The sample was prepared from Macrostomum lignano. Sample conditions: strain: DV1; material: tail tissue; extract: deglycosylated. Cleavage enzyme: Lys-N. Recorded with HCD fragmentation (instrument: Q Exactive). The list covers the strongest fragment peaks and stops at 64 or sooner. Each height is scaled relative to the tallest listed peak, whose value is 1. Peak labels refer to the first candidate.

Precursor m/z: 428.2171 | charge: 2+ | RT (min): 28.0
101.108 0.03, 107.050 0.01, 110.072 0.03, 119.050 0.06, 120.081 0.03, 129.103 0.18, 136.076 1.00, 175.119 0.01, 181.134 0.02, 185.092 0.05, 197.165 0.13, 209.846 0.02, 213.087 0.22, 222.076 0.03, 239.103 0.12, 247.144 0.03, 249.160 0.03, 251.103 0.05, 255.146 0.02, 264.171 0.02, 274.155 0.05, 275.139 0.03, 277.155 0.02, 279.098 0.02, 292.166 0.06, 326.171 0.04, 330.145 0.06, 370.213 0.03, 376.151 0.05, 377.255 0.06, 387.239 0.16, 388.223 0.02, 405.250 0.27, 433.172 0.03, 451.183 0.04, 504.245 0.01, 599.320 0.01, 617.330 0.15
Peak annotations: 239.103 y2, 451.183 y4, 292.166 b2, 405.250 b3, 617.330 b5, 433.172 y4-H2O, 274.155 b2-H2O, 275.139 b2-NH3, 387.239 b3-H2O, 388.223 b3-NH3, 599.320 b5-H2O, 101.108 a1, 264.171 a2, 377.255 a3, 185.092 internal PD-CO, 213.087 internal PD, 249.160 internal YI-CO, 251.103 internal DY-CO, 277.155 internal YI, 279.098 internal DY, 326.171 internal IPD, 376.151 internal PDY, 136.076 imm. Y
Suggested sequence: KYIPDYG
Confidence in the match: 98%
Error: +2.6 ppm | Share of listed intensity explained: 80% | Bond coverage: 3 of 6 | Neutral mass: 854.420 Da | Residues the ladder does not order: K1-Y2, P4-D5, Y6-G7